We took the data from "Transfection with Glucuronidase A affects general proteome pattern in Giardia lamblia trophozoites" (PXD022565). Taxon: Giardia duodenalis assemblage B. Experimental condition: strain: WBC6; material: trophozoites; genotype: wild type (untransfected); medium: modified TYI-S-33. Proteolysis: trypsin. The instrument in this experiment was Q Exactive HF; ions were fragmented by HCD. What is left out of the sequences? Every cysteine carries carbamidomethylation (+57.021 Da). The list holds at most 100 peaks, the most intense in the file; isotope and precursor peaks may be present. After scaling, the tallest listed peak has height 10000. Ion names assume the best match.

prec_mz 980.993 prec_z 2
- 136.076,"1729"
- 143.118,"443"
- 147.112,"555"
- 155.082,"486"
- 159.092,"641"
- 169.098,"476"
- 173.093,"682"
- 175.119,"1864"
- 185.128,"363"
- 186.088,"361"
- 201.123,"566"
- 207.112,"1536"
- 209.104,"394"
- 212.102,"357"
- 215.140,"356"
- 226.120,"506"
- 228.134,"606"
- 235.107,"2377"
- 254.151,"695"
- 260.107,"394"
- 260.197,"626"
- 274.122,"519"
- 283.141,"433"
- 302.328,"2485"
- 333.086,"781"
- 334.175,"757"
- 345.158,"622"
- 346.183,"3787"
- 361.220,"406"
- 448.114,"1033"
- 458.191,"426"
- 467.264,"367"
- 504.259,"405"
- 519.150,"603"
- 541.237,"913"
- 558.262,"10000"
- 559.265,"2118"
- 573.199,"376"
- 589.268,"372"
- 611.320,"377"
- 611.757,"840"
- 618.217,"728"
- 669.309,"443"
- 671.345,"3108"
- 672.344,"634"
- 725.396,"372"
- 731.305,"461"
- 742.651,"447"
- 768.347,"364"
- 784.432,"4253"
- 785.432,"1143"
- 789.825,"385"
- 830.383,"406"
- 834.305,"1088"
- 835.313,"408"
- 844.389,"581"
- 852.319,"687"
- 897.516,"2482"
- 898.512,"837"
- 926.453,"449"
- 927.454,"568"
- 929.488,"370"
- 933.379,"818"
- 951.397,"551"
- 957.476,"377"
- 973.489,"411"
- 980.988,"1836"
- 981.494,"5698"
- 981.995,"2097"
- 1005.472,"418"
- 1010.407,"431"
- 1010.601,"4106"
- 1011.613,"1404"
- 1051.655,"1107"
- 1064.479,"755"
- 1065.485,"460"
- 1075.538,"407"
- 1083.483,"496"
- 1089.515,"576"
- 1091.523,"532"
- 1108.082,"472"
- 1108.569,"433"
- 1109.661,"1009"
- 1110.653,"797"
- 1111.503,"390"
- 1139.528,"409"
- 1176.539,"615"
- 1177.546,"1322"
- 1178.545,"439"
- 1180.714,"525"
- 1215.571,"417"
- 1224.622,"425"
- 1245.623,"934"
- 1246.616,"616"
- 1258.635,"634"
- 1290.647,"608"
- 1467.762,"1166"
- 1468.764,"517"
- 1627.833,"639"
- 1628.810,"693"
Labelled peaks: [(175.119, "y1 +R"), (346.183, "y3 +GN"), (558.262, "y5 +PD"), (671.345, "y6 +I"), (784.432, "y7 +L"), (897.516, "y8 +I"), (1010.601, "y9 +L"), (1109.661, "y10 +V"), (1180.714, "y11 +A"), (1467.762, "y14 +GDD"), (1627.833, "y15 +C"), (235.107, "b2 +SF"), (334.175, "b3 +V"), (852.319, "b8"), (951.397, "b9 +V"), (1064.479, "b10 +L"), (1177.546, "b11 +I"), (1290.647, "b12 +L"), (541.237, "y5-NH3"), (725.396, "y14-H2O++"), (834.305, "b8-H2O"), (933.379, "b9-H2O"), (207.112, "a2"), (980.988, "precursor++"), (260.107, "internal VC"), (333.086, "internal CGD"), (448.114, "internal CGDD"), (559.265, "y5 13C"), (672.344, "y6 13C"), (785.432, "y7 13C"), (835.313, "b8-H2O 13C"), (898.512, "y8 13C"), (1011.613, "y9 13C"), (1065.485, "b10 13C"), (1178.545, "b11 13C"), (1468.764, "y14 13C")]
Putative IDs: {"SFVCGDDAVLILIPDGNR": 0.99}
Elemental formula: C85H137N23O28S
Monoisotopic mass: 1959.9724 Da
Explained intensity: 57%
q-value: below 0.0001
Protein match: Hom-end-associated Hint domain-containing protein (QR46_3284, A0A132NRR5)
Residues: 66-83
Precursor neutral mass: 1959.971 Da
Order not shown by the fragments: S1-F2, G5-D7, P14-D15, G16-N17